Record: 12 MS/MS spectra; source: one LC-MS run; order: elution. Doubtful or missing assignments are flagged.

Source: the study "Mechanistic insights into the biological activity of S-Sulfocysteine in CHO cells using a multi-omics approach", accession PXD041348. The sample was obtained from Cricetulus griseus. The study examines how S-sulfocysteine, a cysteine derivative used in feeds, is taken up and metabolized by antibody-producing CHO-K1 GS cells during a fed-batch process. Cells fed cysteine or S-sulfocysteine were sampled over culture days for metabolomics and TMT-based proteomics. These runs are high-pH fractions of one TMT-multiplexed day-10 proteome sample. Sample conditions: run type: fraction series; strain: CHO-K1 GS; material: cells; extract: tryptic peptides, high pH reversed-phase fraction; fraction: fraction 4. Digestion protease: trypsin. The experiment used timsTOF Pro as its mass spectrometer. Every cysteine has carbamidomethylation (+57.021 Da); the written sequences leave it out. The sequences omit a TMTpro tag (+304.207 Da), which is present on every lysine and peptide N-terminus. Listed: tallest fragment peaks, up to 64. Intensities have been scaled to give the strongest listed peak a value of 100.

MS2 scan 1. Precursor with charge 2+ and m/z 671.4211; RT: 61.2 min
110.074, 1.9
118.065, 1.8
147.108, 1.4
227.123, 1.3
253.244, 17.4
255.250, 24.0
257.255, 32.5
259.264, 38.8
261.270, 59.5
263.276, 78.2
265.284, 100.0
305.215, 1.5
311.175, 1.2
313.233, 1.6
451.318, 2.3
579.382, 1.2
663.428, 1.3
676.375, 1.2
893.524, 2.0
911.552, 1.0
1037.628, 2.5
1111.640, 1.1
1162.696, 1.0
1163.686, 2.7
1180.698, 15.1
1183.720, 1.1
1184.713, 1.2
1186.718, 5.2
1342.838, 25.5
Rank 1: no peptide assigned

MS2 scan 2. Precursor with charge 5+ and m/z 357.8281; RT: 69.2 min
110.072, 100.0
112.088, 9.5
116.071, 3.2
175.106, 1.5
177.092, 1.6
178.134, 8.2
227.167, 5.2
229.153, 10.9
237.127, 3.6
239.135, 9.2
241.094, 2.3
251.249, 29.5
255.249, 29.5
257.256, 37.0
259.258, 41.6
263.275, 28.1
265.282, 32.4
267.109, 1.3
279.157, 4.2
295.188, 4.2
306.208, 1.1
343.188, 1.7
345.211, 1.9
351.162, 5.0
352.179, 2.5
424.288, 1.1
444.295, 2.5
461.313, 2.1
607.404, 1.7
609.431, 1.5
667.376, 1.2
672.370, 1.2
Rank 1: unidentified

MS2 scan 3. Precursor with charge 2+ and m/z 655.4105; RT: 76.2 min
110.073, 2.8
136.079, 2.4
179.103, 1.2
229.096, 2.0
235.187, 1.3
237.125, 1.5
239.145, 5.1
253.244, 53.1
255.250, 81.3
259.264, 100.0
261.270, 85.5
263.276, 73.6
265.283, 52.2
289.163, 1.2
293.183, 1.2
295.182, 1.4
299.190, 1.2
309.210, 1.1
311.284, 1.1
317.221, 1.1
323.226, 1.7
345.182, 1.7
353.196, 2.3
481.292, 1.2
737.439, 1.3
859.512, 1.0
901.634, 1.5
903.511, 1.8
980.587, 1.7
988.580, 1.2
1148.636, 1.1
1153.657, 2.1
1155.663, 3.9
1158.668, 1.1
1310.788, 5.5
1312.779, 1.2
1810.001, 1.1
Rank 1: unknown

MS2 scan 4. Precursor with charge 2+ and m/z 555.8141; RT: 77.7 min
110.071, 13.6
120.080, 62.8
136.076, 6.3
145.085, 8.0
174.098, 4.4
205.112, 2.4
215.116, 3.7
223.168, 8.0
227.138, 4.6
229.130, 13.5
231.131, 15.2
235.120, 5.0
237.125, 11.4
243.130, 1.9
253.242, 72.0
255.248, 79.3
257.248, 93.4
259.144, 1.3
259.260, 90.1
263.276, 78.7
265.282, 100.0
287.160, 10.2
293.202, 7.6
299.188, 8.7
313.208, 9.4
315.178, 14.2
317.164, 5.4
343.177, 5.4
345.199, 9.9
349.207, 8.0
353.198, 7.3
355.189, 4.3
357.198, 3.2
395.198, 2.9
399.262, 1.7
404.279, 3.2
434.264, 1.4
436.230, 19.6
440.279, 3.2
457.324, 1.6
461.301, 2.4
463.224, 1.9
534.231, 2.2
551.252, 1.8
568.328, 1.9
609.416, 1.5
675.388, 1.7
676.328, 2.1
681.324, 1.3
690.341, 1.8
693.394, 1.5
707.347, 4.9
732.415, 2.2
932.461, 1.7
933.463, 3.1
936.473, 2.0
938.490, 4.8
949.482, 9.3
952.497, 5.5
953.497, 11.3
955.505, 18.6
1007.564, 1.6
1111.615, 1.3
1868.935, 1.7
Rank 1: no peptide assigned

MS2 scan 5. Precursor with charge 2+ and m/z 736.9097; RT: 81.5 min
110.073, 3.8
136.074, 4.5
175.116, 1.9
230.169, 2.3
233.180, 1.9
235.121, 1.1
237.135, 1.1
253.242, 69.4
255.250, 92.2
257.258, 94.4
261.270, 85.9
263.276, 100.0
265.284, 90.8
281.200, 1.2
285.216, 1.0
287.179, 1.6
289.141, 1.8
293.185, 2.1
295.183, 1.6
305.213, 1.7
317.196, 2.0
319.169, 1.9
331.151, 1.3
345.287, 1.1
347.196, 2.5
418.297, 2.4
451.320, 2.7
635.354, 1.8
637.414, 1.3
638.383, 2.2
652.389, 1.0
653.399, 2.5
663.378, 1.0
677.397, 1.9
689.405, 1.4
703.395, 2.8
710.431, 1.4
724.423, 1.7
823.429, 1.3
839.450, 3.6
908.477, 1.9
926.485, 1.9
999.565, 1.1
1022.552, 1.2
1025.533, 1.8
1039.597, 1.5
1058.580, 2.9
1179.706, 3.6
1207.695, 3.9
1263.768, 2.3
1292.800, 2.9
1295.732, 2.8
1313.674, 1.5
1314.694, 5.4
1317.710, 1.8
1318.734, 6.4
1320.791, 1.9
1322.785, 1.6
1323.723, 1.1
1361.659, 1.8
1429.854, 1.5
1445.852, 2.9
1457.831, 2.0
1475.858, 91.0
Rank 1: unknown

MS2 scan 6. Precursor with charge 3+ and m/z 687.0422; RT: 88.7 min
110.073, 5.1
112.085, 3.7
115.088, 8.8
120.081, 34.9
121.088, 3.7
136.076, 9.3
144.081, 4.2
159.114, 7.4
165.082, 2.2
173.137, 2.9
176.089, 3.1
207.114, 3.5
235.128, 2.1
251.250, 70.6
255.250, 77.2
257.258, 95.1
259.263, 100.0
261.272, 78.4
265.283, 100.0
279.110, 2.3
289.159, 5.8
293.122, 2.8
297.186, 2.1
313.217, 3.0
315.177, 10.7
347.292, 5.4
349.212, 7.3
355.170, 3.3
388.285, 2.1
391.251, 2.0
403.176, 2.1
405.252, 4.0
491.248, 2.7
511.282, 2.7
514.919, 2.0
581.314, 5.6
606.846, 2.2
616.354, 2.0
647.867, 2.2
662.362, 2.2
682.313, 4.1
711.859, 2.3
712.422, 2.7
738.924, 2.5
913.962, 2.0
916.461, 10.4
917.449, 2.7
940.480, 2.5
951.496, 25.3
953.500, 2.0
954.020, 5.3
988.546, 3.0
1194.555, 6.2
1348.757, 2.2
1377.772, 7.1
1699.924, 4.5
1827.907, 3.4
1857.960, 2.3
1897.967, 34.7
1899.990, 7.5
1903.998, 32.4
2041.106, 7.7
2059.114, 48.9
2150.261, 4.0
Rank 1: KQYDSFTFTASR
Posterior probability: 35%
Peak annotations:
mz,ion
120.081,imm F
136.076,imm Y
315.177,y3-H2O
581.314,y5
606.846,b5-H2O^2
916.461,y8
1194.555,y10
1377.772,b6
2059.114,parent

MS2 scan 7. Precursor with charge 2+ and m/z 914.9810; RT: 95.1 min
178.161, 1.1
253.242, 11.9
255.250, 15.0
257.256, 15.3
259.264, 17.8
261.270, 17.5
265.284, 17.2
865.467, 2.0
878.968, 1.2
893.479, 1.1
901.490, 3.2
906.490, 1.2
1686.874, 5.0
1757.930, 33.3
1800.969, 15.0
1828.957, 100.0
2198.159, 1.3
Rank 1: none found

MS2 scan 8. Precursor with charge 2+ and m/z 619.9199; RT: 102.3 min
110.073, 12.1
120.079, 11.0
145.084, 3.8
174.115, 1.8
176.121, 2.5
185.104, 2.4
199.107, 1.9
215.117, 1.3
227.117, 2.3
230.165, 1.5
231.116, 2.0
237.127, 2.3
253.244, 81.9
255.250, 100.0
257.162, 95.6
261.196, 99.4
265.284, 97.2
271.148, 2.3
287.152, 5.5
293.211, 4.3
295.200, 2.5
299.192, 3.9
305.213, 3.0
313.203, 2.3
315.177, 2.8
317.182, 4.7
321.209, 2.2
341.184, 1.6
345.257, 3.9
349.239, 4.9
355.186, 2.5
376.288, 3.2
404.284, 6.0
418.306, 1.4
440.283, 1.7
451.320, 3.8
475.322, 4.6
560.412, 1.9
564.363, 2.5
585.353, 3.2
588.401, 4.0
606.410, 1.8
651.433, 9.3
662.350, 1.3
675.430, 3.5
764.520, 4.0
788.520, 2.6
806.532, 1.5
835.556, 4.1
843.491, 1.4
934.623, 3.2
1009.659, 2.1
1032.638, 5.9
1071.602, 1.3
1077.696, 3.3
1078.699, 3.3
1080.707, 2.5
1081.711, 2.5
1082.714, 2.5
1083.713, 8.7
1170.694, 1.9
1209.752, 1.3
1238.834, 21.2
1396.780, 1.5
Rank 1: no confident match

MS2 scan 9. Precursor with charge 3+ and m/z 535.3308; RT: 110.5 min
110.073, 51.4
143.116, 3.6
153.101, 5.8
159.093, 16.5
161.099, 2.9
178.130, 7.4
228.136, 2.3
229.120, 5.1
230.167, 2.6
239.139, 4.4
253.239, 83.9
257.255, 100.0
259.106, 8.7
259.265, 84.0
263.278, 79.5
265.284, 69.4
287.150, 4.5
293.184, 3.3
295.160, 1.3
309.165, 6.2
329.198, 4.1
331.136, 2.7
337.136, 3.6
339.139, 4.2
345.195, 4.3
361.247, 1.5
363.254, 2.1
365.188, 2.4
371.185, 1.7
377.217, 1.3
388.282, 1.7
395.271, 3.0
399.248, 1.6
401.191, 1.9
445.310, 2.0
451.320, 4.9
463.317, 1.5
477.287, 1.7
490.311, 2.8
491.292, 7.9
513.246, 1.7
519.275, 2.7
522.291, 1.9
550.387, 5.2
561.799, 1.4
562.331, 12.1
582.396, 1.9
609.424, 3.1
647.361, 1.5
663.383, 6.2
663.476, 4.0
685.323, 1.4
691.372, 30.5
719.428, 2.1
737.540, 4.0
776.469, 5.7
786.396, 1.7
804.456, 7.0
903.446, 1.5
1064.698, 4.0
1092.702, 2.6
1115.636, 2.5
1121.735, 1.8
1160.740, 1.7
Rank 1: WAEIHLVK
Posterior probability: 95%
Order not fixed by the main ion series: none
Peak annotations:
mz,ion
110.073,imm H
159.093,imm W
451.320,y1
491.292,b1
550.387,y2
562.331,b2
663.383,a3
663.476,y3
691.372,b3
804.456,b4

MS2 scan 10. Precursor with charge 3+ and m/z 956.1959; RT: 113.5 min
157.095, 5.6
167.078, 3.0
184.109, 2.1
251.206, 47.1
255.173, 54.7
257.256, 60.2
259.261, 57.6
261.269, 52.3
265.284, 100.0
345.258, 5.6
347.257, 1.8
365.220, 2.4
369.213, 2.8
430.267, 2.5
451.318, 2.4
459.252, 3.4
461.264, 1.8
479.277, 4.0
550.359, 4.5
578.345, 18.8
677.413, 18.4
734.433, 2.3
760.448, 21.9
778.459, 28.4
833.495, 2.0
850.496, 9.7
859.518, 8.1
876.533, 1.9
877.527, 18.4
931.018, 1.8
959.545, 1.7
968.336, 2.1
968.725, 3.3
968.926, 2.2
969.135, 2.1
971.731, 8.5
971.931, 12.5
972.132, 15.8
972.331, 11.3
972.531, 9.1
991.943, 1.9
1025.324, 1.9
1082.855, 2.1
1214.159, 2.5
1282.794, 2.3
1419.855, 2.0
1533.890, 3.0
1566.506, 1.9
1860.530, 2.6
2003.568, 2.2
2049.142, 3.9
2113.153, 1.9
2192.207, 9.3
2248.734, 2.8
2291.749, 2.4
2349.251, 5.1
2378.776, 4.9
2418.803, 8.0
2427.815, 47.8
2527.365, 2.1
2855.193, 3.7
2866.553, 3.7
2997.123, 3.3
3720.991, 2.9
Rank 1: unassigned

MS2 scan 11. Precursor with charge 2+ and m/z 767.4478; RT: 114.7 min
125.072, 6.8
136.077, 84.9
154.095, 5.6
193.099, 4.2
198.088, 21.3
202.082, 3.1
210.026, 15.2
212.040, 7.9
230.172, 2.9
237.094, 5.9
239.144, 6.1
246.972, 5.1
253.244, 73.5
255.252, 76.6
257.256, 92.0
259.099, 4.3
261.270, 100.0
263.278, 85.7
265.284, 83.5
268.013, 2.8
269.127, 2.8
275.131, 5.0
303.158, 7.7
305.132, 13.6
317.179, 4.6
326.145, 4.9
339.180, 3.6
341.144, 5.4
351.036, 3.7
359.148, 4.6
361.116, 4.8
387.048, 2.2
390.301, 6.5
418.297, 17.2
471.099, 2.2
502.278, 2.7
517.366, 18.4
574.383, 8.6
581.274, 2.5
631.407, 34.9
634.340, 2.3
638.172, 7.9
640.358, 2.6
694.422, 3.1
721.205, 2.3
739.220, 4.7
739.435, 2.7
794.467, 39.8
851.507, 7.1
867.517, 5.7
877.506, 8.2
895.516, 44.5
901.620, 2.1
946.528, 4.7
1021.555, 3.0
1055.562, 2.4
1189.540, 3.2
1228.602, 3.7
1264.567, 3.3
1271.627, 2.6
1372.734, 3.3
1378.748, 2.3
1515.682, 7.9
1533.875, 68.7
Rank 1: no peptide assigned

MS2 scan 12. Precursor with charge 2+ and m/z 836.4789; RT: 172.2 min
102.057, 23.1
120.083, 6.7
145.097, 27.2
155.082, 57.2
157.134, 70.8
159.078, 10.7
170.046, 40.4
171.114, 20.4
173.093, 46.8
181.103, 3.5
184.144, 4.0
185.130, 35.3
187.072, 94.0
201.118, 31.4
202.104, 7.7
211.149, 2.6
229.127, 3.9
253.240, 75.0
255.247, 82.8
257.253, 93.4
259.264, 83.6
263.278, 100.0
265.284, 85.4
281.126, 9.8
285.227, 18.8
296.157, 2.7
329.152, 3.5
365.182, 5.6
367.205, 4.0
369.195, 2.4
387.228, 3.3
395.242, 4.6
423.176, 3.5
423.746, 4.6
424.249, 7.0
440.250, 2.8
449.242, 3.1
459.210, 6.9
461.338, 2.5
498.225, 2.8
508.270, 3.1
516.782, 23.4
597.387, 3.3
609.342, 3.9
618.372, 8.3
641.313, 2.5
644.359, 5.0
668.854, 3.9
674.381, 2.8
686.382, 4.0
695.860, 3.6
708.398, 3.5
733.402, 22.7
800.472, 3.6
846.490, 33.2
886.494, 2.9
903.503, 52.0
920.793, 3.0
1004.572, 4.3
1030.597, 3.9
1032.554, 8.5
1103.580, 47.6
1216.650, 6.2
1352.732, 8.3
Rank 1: not identified